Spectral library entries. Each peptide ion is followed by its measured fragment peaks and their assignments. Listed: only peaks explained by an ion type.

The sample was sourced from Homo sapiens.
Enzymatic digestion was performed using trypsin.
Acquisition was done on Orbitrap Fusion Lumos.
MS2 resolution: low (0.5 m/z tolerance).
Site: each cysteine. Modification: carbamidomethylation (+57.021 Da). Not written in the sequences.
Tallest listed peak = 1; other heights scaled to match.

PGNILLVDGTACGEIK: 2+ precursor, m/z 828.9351
    1049.6 1.000 y10
    269.1 0.972 b3
    1162.8 0.796 y11
    950.5 0.560 y9
    835.4 0.546 y8
    382.3 0.438 b4
    495.3 0.414 b5
    1275.9 0.355 y12
    478.4 0.348 b5-NH3
    608.3 0.307 b6
    364.3 0.285 b4-H2O
    591.4 0.264 b6-NH3
    155.1 0.263 b2
    677.6 0.246 y6
    1050.7 0.205 y10 M+1
    1276.9 0.177 y12 M+1
    951.5 0.177 y9 M+1
    147.2 0.142 y1
    242.2 0.134 y2-H2O
    1389.0 0.133 y13
Reliability: 99%

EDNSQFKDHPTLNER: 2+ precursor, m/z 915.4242
    906.8 1.000 precursor-H2O++
    729.4 0.828 y6
    866.5 0.759 y7
    793.6 0.400 y13++
    981.5 0.348 y8
    867.5 0.246 y7 M+1
    1256.7 0.228 y10
    1109.7 0.220 y9
    964.5 0.203 b8
    730.5 0.189 y6 M+1
    175.1 0.177 y1
    736.5 0.169 y12++
    1101.6 0.166 b9
    784.6 0.137 y13-H2O++
    946.5 0.127 b8-H2O
    982.5 0.125 y8 M+1
    851.1 0.125 y14++
    418.2 0.105 y3
    428.2 0.105 b4-H2O
    555.4 0.104 y9++
    546.3 0.101 a5 or y9-H2O++
    1073.5 0.099 a9
    1083.5 0.096 b9-H2O
    1257.7 0.088 y10 M+1
    1110.7 0.088 y9 M+1
    1102.5 0.087 b9 M+1
    965.5 0.076 b8 M+1
    632.4 0.066 y5
    341.1 0.066 b3-H2O
    531.3 0.061 y4
    446.2 0.057 b4
    831.5 0.057 b7-H2O
    401.3 0.050 y3-NH3
    359.2 0.049 b3
    1655.8 0.049 b14
    574.3 0.046 b5
    304.3 0.038 y2
    1385.7 0.037 y11 M+1
    1384.8 0.036 y11
    1656.9 0.030 b14 M+1
    227.1 0.029 b2-H2O
    1412.7 0.026 b12
    1394.7 0.018 b12-H2O
    1526.7 0.016 b13
    1367.8 0.015 y11-NH3
    1471.8 0.015 y12
    1282.6 0.015 b11-NH3
Reliability: 99%

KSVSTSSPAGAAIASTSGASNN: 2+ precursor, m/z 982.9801
    1044.6 1.000 b12
    1228.7 0.914 b14
    1157.7 0.871 b13
    334.1 0.699 y3
    677.4 0.645 b7
    973.5 0.606 b11
    1158.7 0.524 b13 M+1
    247.1 0.475 y2
    549.3 0.451 y6
    808.5 0.411 y9
    1229.8 0.410 b14 M+1
    737.4 0.409 y8
    659.4 0.394 b7-H2O
    1315.8 0.364 b15
    845.5 0.362 b9
    487.4 0.317 b11++
    462.3 0.293 y5
    650.2 0.291 y7
    720.3 0.287 y8-NH3
    384.2 0.280 b4-H2O
    1631.9 0.271 b19
    649.5 0.268 a7 or b15-H2O++
    955.5 0.260 b11-H2O
    791.4 0.241 y9-NH3
    1288.6 0.240 y15
    1416.9 0.229 b16
    1045.6 0.229 b12 M+1
    902.5 0.213 b10
    532.3 0.202 y6-NH3
    974.5 0.191 b11 M+1
    315.3 0.182 b3
    921.5 0.175 y10
    1026.7 0.173 b12-H2O
    297.3 0.160 b3-H2O
    1139.6 0.157 b13-H2O
    1316.9 0.156 b15 M+1
    1398.7 0.143 b16-H2O
    1633.0 0.133 b19 M+1
    1211.7 0.131 b14-NH3
    1289.7 0.126 y15 M+1
    1503.8 0.114 b17
    1417.8 0.110 b16 M+1
Reliability: 99%

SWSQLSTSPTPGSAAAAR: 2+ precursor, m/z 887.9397
    898.6 1.000 y10
    1173.7 0.762 y13
    985.6 0.396 y11
    1086.7 0.365 y12
    700.5 0.332 y8
    1174.8 0.329 y13 M+1
    274.2 0.314 b2
    899.6 0.311 y10 M+1
    1286.8 0.255 y14
    986.6 0.167 y11 M+1
    246.2 0.141 a2 or y2
    1087.7 0.132 y12 M+1
    471.4 0.115 b4-H2O
    1288.0 0.108 y14 M+1
    701.5 0.094 y8 M+1
    584.4 0.093 b5-H2O
    602.4 0.090 b5
    644.3 0.087 y14++
    159.1 0.062 Imm-W
    489.3 0.061 b4
    361.2 0.056 b3
    343.2 0.055 b3-H2O
    689.3 0.053 b6
    175.1 0.050 y1
    317.3 0.047 y3
    683.5 0.042 y8-NH3
    459.3 0.040 y5
    1068.6 0.039 y12-H2O
    859.4 0.030 b8-H2O
    967.6 0.029 y11-H2O
    1414.9 0.022 y15
Reliability: 99%